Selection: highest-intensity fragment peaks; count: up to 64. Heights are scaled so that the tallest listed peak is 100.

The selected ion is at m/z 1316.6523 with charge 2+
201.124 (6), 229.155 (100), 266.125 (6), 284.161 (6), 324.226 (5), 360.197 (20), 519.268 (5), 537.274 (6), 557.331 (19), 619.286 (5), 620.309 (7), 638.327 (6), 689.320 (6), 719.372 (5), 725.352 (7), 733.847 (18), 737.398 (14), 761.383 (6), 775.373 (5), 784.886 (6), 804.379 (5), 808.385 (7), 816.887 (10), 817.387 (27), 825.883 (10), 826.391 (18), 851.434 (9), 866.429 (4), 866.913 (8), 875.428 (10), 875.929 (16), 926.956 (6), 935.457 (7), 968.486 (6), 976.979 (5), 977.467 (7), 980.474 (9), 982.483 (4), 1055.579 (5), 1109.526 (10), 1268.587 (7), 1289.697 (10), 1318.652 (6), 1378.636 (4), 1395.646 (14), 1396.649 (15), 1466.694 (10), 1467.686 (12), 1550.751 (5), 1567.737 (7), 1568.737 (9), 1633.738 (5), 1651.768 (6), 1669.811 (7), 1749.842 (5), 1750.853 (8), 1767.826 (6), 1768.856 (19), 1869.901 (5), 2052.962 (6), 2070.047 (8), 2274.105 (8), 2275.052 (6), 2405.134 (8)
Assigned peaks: 229.155 (y2 +PL) | 360.197 (y3 +M) | 266.125 (b2 +HQ) | 537.274 (b5 +GTI) | 638.327 (b6 +T) | 737.398 (b7 +V) | 851.434 (b8 +N) | 980.474 (b9 +E) | 1109.526 (b10 +E) | 1395.646 (b13 +GTQ) | 1466.694 (b14 +A) | 733.847 (b14^2+) | 1567.737 (b15 +T) | 1767.826 (b17 +TV) | 519.268 (b5-H2O) | 620.309 (b6-H2O) | 719.372 (b7-H2O) | 1378.636 (b13-NH3) | 689.320 (b13-H2O^2+) | 775.373 (b15-H2O^2+) | 1651.768 (b16-NH3) | 825.883 (b16-H2O^2+) | 826.391 (b16-NH3^2+) | 1749.842 (b17-H2O) | 1750.853 (b17-NH3) | 875.428 (b17-H2O^2+) | 875.929 (b17-NH3^2+) | 976.979 (b19-NH3^2+) | 201.124 (int. TV) | 1396.649 (b13 13C) | 1467.686 (b14 13C) | 1568.737 (b15 13C)
Best match: HQGTITVNEEGTQATTVTTVGFMPL, probability 99%
Modifications: none; Error: +1.9 ppm; Matched intensity: 61%; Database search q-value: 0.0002; Peptide ends: one end was not made by the enzyme; Order not fixed by the main ion series: H1-Q2, G3-I5, G11-Q13, T16-V17, T18-F22, P24-L25

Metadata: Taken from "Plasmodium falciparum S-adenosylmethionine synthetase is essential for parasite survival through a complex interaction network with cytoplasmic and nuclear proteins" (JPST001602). Experimental condition: organism: Plasmodium falciparum; strain: NF54; extract: streptavidin pull-down of biotinylated proteins; method: nanoLC-MS/MS Orbitrap Exploris 480 DDA positive mode. Digestion was done with trypsin. Fragmentation mode: HCD.